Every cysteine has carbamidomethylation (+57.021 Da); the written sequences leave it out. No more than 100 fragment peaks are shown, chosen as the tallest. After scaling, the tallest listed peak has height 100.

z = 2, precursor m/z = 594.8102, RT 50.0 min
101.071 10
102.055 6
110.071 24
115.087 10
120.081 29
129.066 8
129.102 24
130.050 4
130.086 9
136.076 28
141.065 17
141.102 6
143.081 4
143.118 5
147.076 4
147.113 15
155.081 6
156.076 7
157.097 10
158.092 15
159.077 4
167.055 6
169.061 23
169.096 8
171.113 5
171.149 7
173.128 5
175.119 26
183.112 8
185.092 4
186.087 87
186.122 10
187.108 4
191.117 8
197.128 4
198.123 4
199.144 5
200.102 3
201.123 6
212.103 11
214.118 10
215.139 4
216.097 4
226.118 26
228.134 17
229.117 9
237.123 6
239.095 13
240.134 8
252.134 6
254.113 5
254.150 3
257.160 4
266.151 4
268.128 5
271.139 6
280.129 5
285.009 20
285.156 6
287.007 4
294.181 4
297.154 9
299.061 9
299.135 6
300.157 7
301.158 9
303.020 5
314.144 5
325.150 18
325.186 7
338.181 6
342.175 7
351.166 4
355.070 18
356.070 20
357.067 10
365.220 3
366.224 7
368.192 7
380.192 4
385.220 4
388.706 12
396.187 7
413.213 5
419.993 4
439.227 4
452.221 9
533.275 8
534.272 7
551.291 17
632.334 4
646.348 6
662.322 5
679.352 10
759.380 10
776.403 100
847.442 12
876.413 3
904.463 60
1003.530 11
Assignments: 175.12 y_1; 338.18 y_2; 452.22 y_3; 551.29 y_4; 679.35 y_5; 776.40 y_6; 388.71 y_6^2; 847.44 y_7; 904.46 y_8; 1003.53 y_9; 186.09 b_2; 285.16 b_3; 342.18 b_4; 413.21 b_5; 534.27 y_4-17; 662.32 y_5-17; 759.38 y_6-17; 380.19 y_6-17^2; 169.06 b_2-17; 268.13 b_3-17; 325.15 b_4-17; 396.19 b_5-17; 158.09 a_2; 257.16 a_3; 385.22 a_5; 129.07 internal GA; 129.10 internal VG-28; 141.10 internal AP-28; 157.10 internal VG; 169.10 internal AP; 186.12 internal NV-28; 198.12 internal PQ-28; 214.12 internal NV; 226.12 internal PQ; 228.13 internal QV; 271.14 internal NVG; 297.15 internal APQ; 325.19 internal PQV; 439.23 internal PQVN; 101.07 Q immonium; 136.08 Y immonium
Rank 1: ANVGAPQVNYR
Estimated probability: 99%
Mods: none
Monoisotopic mass: 1187.6047 Da
Share of listed intensity explained: 59%
Bond coverage: 9 of 10
Peptide ends: one end was not made by the enzyme
Residues whose order the peaks leave open: A1-N2

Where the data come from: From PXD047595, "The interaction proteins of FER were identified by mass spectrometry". Sampled organism(s): Arabidopsis thaliana. Sample details: genotype: FER-GFP transgenic; treatment: FER-GFP pull-down. Peptides were produced with trypsin as the protease. Which instrument and fragmentation? Q Exactive Plus and HCD.